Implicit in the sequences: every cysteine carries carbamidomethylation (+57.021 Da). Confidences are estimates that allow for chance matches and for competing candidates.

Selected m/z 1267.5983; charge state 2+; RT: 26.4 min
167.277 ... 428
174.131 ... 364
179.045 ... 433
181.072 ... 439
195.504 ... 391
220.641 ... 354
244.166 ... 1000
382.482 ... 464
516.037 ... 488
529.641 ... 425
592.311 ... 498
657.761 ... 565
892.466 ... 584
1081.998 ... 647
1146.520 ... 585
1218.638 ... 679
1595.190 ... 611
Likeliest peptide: GGVGKDHQIGTGHEMQYFYGQPK
Posterior probability: 60%
Peak identities: 244.166: y2, 592.311: y5, 892.466: b9, 1081.998: b20++

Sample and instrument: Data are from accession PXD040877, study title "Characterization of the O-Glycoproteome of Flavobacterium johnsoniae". The sample was obtained from Flavobacterium johnsoniae UW101. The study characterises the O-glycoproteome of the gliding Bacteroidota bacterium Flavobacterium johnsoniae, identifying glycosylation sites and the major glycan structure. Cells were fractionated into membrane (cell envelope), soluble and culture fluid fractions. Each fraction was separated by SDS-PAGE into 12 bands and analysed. Sample details: strain: UW101; extract: SDS-PAGE gel bands, trypsin digest. The proteins underwent trypsin digestion. What were the spectra measured on? Orbitrap Fusion Lumos.